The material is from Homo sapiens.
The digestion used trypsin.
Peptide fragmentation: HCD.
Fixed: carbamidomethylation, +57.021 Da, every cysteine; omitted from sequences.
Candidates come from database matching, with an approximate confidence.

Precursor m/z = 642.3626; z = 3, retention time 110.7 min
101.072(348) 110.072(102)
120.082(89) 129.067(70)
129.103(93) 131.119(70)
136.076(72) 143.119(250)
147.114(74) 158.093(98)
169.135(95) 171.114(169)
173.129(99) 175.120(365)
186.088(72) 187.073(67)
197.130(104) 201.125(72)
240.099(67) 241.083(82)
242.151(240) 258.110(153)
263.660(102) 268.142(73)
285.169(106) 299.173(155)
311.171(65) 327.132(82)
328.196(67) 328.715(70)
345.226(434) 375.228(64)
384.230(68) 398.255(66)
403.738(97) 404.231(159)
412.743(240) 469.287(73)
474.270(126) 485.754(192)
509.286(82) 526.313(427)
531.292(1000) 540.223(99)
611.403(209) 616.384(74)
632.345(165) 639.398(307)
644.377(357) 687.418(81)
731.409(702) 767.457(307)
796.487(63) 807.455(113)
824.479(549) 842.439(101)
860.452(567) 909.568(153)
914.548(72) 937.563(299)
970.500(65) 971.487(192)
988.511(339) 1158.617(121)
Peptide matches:
- QRLQIQGLQESLGEGIR (confident)
Formula: C81H141N27O27
Share of listed intensity explained: 88%
Protein: Glycine N-acyltransferase-like protein 1 (GLYATL1, Q969I3)
Location: 99-115
Observed mass: 1924.066 Da
Labelled peaks: {"175.12": "y1", "345.23": "y3", "474.27": "y4", "531.29": "y5", "644.38": "y6", "731.41": "y7", "860.45": "y8", "988.51": "y9", "1158.62": "y11", "285.17": "b2", "398.26": "b3", "526.31": "b4", "263.66": "b4^2", "639.40": "b5", "767.46": "b6", "384.23": "b6^2", "824.48": "b7", "412.74": "b7^2", "937.56": "b8", "469.29": "b8^2", "158.09": "y1-NH3", "328.20": "y3-NH3", "842.44": "y8-H2O", "970.50": "y9-H2O", "971.49": "y9-NH3", "485.75": "y9-H2O^2", "268.14": "b2-NH3", "509.29": "b4-NH3", "375.23": "b6-H2O^2", "807.46": "b7-NH3", "403.74": "b7-H2O^2", "404.23": "b7-NH3^2", "632.35": "b11-H2O^2", "101.07": "a1", "611.40": "a5", "796.49": "a7", "909.57": "a8", "143.12": "int(GL-CO)", "171.11": "int(GL)", "173.13": "int(SL-CO)", "186.09": "int(QG)", "187.07": "int(GE)", "201.13": "int(SL)", "240.10": "int(QE-H2O)", "242.15": "int(LQ)", "258.11": "int(QE)", "299.17": "int(IQG)"}